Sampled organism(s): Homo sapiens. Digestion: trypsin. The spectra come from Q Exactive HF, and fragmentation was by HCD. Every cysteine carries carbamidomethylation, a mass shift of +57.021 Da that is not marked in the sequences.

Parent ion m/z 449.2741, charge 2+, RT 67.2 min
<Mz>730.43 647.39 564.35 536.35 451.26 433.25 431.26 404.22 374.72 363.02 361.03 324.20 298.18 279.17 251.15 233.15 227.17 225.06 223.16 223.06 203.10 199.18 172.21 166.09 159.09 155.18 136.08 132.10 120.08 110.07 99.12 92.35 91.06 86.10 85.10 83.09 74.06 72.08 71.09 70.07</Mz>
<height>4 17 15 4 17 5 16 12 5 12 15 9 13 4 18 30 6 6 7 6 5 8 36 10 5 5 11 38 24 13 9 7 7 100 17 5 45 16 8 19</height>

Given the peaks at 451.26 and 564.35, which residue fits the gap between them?
A gap of 113.09 fits leucine or isoleucine (L/I), residue mass 113.08.

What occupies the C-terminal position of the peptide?
That is leucine or isoleucine (L/I).

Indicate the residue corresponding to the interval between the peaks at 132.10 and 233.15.
Peak-to-peak difference 101.05; matches threonine (T), residue mass 101.05.

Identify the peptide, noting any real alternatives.
HLSLLTTL [98%]

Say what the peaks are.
[(74.06, "imm. T"), (86.10, "imm. L/I"), (110.07, "imm. H"), (132.10, "y1"), (199.18, "int LL-CO"), (203.10, "int TT"), (223.16, "a2"), (227.17, "int LL"), (233.15, "y2"), (251.15, "b2"), (324.20, "b6-H2O++"), (374.72, "b7-H2O++"), (433.25, "b4-H2O"), (451.26, "b4"), (536.35, "a5"), (564.35, "b5")]

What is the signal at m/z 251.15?
The identity of the m/z 251.15 peak is b2: the first 2 residues (HL), charge 1+.